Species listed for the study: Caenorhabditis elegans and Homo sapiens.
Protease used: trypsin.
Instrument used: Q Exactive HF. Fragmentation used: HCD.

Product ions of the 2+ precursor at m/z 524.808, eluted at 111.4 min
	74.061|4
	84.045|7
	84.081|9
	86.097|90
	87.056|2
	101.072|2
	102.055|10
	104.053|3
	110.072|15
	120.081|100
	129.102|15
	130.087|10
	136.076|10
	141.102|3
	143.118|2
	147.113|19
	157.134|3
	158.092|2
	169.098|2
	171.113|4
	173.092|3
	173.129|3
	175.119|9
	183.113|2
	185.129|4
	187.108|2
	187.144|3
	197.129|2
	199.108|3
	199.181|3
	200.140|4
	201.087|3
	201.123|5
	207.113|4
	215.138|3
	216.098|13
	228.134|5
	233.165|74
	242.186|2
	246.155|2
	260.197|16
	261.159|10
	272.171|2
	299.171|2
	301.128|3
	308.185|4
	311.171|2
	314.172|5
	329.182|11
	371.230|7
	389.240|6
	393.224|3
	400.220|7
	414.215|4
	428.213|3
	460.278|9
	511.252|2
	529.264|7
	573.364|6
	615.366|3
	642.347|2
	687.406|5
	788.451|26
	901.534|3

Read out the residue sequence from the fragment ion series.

The precursor at m/z 524.808, charge 2+, has a neutral mass of 1047.601 Da.

y series read C-terminus first; origin at water plus a proton (19.018):
y1 147.113: +128.095 = K
y2 260.197: +113.084 = L/I
y3 389.240: +129.043 = E
y4 460.278: +71.038 = A
y5 573.364: +113.086 = L/I
y6 687.406: +114.042 = N
y7 788.451: +101.045 = T
y8 901.534: +113.083 = L/I
Difference between MH+ and the last y ion: 147.07 = F

The matching sequence is FITNLAELK, which has a calculated mass of 1047.596 Da. Telling L from I takes more than these masses.

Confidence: confident
Annotated peaks: y1+ 147.11; y2+ 260.20; y3+ 389.24; y4+ 460.28; y5+ 573.36; y6+ 687.41; y7+ 788.45; y8+ 901.53; b2+ 261.16; y1-H2O+ 129.10; y1-NH3+ 130.09; y2-H2O+ 242.19; y3-H2O+ 371.23; a2+ 233.17; int. LA-CO 157.13; int. AE-CO 173.09; int. LA 185.13; int. IT-CO 187.14; int. IT-H2O 197.13; int. NL-CO 200.14; int. AE 201.09; int. IT 215.14; int. TN 216.10; int. NL 228.13; int. NLA 299.17; int. ITN-H2O 311.17; int. LAE 314.17; int. ITN 329.18; int. TNLA 400.22; int. NLAE 428.21; T immonium 74.06; E-H2O immonium 84.05; K-NH3 immonium 84.08; L/I immonium 86.10; N immonium 87.06; E immonium 102.06; F immonium 120.08